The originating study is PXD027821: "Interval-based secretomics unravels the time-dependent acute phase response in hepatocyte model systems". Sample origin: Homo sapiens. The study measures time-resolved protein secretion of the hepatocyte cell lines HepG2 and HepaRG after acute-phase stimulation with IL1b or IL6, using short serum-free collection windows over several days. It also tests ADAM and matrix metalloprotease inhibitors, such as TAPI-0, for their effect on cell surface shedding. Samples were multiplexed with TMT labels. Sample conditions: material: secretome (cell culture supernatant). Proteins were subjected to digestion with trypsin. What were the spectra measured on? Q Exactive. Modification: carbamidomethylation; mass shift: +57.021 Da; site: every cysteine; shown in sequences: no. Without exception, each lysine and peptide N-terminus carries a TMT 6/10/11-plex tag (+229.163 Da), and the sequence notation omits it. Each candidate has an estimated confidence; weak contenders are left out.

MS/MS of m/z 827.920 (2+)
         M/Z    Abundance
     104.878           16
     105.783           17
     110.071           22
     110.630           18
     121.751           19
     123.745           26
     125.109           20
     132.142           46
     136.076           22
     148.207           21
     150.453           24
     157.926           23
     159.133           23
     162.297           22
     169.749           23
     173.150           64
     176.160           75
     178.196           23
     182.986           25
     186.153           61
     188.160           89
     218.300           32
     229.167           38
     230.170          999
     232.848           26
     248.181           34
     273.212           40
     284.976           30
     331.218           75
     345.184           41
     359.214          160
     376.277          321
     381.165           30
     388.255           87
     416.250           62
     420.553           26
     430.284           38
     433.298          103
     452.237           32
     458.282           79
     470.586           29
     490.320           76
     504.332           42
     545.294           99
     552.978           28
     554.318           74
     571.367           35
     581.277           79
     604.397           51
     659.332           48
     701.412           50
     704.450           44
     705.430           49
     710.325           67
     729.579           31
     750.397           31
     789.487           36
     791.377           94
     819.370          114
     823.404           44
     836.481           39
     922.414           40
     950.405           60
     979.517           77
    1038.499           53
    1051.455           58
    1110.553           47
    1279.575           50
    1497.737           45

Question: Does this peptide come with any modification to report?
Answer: No reportable modification.

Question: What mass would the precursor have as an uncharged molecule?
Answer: 1653.825 Da [(m/z − 1.00728) × 2].

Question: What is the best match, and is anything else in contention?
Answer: WENCMTIDK
Reliability: confident, 99%

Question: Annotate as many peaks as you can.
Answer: y1 at 376.28, y3 at 604.40, y4 at 705.43, y5 at 836.48, y7 at 1110.55, b1 at 416.25, b2 at 545.29, b3 at 659.33, b4 at 819.37, b5 at 950.41, b6 at 1051.46, b8 at 1279.58, a1 at 388.26, a4 at 791.38, a5 at 922.41, cleaved tag at 230.17

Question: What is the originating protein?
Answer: Plasma alpha-L-fucosidase (FUCA2, Q9BTY2), residues 291 to 299.

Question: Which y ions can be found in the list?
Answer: y1, y3, y4, y5 and y7.

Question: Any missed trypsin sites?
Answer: There are none.